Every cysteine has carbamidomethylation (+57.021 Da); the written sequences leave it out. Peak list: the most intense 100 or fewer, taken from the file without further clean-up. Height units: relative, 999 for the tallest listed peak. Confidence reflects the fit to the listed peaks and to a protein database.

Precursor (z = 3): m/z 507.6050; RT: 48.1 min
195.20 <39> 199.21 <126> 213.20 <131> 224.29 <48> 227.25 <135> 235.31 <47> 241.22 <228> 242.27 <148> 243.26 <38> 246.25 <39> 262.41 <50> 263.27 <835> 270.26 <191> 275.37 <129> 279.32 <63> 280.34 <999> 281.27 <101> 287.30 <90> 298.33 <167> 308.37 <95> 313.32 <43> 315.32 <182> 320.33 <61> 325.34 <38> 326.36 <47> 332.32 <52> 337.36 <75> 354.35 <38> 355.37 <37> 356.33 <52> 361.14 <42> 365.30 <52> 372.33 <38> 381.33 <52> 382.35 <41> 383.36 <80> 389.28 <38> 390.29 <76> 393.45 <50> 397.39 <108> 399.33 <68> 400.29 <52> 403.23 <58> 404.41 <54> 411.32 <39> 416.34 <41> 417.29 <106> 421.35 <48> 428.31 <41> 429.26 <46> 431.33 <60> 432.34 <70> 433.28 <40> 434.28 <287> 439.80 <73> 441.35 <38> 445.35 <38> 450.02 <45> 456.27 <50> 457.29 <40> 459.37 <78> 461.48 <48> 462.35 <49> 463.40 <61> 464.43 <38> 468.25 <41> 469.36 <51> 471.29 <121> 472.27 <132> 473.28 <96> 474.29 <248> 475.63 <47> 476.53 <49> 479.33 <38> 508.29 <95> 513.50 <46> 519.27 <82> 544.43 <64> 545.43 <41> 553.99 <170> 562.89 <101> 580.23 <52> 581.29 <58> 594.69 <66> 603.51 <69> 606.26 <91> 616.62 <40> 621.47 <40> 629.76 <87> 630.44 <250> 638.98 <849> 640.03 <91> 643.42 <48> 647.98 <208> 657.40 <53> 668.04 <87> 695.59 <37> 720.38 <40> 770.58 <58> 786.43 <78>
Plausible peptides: {"LIAVVFGTNSEQSR": 0.99}
PTMs: none
Molecular formula: C66H109N19O22
Calculated mass: 1519.7995 Da
From protein: serine-type D-Ala-D-Ala carboxypeptidase (dacA, Q88DM2)
Position in protein: 248-261
Protein's organism: Pseudomonas putida
Residues the ladder does not order: V5-F6, G7-T8, S13-R14
Annotated peaks: 199.21: a(2) or b(4)++; 227.25: b(2); 270.26: a(3); 280.34: b(3)-H2O; 298.33: b(3); 390.29: y(3); 397.39: b(4); 519.27: y(4); 562.89: y(10)++; 606.26: y(5); 630.44: b(12)++; 638.98: y(12)-H2O++; 643.42: b(6); 647.98: y(12)++; 720.38: y(6)

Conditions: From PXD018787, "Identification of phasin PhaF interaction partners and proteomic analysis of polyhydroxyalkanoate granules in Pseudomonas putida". The sample under study is from Pseudomonas putida KT2440. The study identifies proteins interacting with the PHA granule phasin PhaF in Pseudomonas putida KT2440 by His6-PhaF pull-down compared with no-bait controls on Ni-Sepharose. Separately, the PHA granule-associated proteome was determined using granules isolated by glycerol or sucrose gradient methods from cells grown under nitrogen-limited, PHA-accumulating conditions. Pull-down eluates or isolated PHA granules run briefly on SDS-PAGE, two gel slices trypsin-digested; nanoLC on Acclaim PepMap C18 (110 min gradient), LTQ-Orbitrap Velos positive mode, top-15 CID. Cleaved with trypsin. The peptide ions were fragmented by CID; the mass spectrometer was LTQ Orbitrap Velos. Fragment m/z values are accurate only to about 0.5.